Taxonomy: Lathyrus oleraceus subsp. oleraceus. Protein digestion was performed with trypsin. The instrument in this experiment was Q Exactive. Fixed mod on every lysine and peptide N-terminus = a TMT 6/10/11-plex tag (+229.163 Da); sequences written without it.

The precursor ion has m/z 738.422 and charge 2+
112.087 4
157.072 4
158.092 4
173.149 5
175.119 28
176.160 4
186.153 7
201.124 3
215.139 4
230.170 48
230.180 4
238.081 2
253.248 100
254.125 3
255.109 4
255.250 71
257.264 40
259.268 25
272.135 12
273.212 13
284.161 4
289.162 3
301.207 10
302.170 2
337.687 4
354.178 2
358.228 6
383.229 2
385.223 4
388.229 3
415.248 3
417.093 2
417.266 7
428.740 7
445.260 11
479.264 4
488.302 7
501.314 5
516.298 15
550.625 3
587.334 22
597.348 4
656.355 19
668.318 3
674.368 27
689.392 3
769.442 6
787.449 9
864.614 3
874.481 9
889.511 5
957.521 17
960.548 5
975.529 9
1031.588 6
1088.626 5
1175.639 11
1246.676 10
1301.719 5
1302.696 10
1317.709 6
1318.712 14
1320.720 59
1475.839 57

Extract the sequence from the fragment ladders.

Neutral precursor mass: 1474.829 Da, from m/z 738.422 at charge 2+.

y series, C-terminal residue first, counted from water plus a proton (19.018):
y1 175.119: +156.101 = R
y2 289.162: +114.043 = N
y3 388.229: +99.067 = V
y4 501.314: +113.085 = L/I
y6 689.392: +188.078 = a mass that would fit G + M, or S + T
y8 889.511: +200.119 = a mass that would fit L/I + S, or T + V
y9 960.548: +71.037 = A
y10 1031.588: +71.040 = A
y12 1175.639: +144.051 = a mass that would fit G + S
Step from the last y ion to MH+: 300.20 = A with the terminal +229.16

We read the b series from the N-terminus, starting from a proton (1.007):
b1 301.207: +300.200 = A with the terminal +229.16
b2 358.228: +57.021 = G
b3 445.260: +87.032 = S
b4 516.298: +71.038 = A
b5 587.334: +71.036 = A
b6 674.368: +87.034 = S
b7 787.449: +113.081 = L/I
b8 874.481: +87.032 = S
b9 975.529: +101.048 = T
b ion 1301.719: +326.190 = an unread stretch
Step from the final b ion to the whole peptide (MH+ - H2O): 156.11 = R

The matching sequence is AGSAASLSTLVNR, which has a calculated mass of 1474.831 Da. The masses do not tell L from I, so that choice is not read from the ladders.

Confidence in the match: 0.99
Marked peaks: [(112.087, "imm. R-NH3"), (158.092, "y1-NH3"), (175.119, "y1"), (230.170, "tag ion"), (272.135, "y2-NH3"), (273.212, "a1"), (284.161, "int. LST-H2O"), (289.162, "y2"), (301.207, "b1"), (302.170, "int. LST"), (358.228, "b2"), (388.229, "y3"), (417.266, "a3"), (445.260, "b3"), (488.302, "a4"), (501.314, "y4"), (516.298, "b4"), (587.334, "b5"), (656.355, "b6-H2O"), (674.368, "b6"), (689.392, "y6"), (769.442, "b7-H2O"), (787.449, "b7"), (874.481, "b8"), (889.511, "y8"), (957.521, "b9-H2O"), (960.548, "y9"), (975.529, "b9"), (1031.588, "y10"), (1175.639, "y12"), (1301.719, "b12"), (1475.839, "precursor")]